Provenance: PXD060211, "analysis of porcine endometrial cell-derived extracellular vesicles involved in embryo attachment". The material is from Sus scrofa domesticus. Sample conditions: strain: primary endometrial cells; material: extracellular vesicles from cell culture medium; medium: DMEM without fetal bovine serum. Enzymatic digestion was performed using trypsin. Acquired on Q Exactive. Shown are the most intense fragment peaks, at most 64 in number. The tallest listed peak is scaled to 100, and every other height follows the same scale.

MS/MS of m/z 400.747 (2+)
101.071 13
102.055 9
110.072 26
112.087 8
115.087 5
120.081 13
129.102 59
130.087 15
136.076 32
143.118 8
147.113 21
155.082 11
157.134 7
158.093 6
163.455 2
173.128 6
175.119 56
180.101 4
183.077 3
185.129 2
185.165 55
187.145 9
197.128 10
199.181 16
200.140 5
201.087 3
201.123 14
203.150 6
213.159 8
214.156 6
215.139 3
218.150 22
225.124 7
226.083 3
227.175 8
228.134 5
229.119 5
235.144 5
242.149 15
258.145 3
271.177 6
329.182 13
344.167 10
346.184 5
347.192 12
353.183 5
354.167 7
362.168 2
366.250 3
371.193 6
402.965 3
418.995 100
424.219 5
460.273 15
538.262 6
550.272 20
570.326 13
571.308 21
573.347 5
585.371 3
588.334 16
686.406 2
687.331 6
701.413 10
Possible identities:
1. VIQLEAK (99%)
PTMs: none
Chemical formula: C36H65N9O11
Matched intensity: 41%
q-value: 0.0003
Protein match: Fibrinogen gamma chain (FGG, A0A8D1JIK3)
Protein positions: 155-161
Protein's organism: Sus scrofa
Order not shown by the fragments: none
Ions assigned:
101.071 13 immonium Q
102.055 9 immonium E
110.072 26 ?
112.087 8 ?
115.087 5 ?
120.081 13 ?
129.102 59 y1-18
130.087 15 y1-17
136.076 32 ?
143.118 8 ?
147.113 21 y1
155.082 11 ?
157.134 7 ?
158.093 6 ?
163.455 2 ?
173.128 6 ?
175.119 56 ?
180.101 4 ?
183.077 3 ?
185.129 2 ?
185.165 55 a2
187.145 9 ?
197.128 10 ?
199.181 16 ?
200.140 5 y2-18
201.087 3 ?
201.123 14 y2-17
203.150 6 ?
213.159 8 b2
214.156 6 ?
215.139 3 ?
218.150 22 y2
225.124 7 ?
226.083 3 ?
227.175 8 ?
228.134 5 ?
229.119 5 ?
235.144 5 ?
242.149 15 ?
258.145 3 ?
271.177 6 ?
329.182 13 y3-18
344.167 10 ?
346.184 5 ?
347.192 12 y3
353.183 5 internal QLE-18
354.167 7 ?
362.168 2 ?
366.250 3 ?
371.193 6 internal QLE
402.965 3 ?
418.995 100 ?
424.219 5 ?
460.273 15 y4
538.262 6 ?
550.272 20 ?
570.326 13 y5-18
571.308 21 y5-17
573.347 5 ?
585.371 3 ?
588.334 16 y5
686.406 2 ?
687.331 6 ?
701.413 10 y6